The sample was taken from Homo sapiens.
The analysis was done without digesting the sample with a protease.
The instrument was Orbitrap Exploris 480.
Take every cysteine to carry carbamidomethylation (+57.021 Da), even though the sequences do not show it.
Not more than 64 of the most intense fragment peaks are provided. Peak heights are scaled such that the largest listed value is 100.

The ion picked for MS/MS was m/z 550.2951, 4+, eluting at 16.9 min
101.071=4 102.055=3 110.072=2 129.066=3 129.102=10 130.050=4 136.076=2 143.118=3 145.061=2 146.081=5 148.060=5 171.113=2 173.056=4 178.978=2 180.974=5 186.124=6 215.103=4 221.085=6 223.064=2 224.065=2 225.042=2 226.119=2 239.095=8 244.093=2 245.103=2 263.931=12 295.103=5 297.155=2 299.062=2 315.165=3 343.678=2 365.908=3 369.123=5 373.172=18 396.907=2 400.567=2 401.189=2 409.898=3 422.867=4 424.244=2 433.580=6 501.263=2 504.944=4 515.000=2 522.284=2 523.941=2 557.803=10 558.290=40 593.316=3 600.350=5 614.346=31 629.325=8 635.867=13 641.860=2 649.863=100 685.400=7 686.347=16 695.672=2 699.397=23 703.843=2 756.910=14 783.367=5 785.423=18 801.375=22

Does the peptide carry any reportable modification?
The answer is no.

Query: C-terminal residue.
Glutamate (E).

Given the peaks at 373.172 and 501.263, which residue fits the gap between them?
The difference is 128.091, which corresponds to lysine (K), residue mass 128.095.

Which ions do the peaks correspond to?
y(1) 148.06; y(4) 373.17; y(5) 501.26; y(6) 558.29; y(7) 629.33; y(7) 2+ 315.17; y(8) 686.35; y(8) 2+ 343.68; y(9) 801.38; y(9) 2+ 401.19; b(9) 2+ 522.28; b(10) 2+ 557.80; b(11) 2+ 614.35; b(11) 3+ 409.90; b(12) 2+ 649.86; b(12) 3+ 433.58; b(13) 2+ 699.40; b(14) 2+ 756.91; b(14) 3+ 504.94; b(15) 2+ 785.42; y(1)-H2O 130.05; y(9)-H2O 783.37; int(GA-CO) 101.07; int(GA) 129.07; int(AV-CO) 143.12; int(DG-CO) 145.06; int(AV) 171.11; int(DG) 173.06; int(KG) 186.12; int(VD) 215.10; int(PGA) 226.12; int(DGA) 244.09; imm(E) 102.06

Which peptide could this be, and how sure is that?
1. IRKGESRSEALAVDGAGKPGAE (secure, 99%)

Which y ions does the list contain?
y1, y4, y5, y6, y7, y8 and y9.

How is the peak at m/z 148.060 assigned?
m/z 148.060 is y(1): the last residue (E), charge 1+.